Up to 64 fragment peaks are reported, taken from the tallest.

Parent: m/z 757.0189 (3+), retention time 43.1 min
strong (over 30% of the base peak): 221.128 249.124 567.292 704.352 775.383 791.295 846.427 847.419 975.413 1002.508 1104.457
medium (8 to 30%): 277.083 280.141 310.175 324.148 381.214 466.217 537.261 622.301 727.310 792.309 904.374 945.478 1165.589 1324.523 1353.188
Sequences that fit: {"TFEM(ox)HEIAEYGVAAHWAYK": 0.98}
Modifications: oxidation on M4 | Calculated mass: 2268.0310 Da | Matched intensity: 85% | Bond coverage: 13 of 18 | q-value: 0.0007 | Neutral mass: 2268.035 Da
Peaks accounted for: 221.13 -> a2, 249.12 -> b2, 277.08 -> internal EM(ox), 280.14 -> internal AAH, 310.18 -> y2, 381.21 -> y3, 466.22 -> internal AAHW, 567.29 -> y4, 704.35 -> y5, 775.38 -> y6, 791.30 -> b6, 846.43 -> y7, 904.37 -> b7, 945.48 -> y8, 975.41 -> b8, 1002.51 -> y9, 1104.46 -> b9, 1165.59 -> y10, 1324.52 -> b11

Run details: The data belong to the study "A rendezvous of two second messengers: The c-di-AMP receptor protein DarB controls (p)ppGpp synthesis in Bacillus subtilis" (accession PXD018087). The origin of the sample is Bacillus subtilis subsp. subtilis str. 168. The proteins had been digested by trypsin. The fragmentation method was HCD.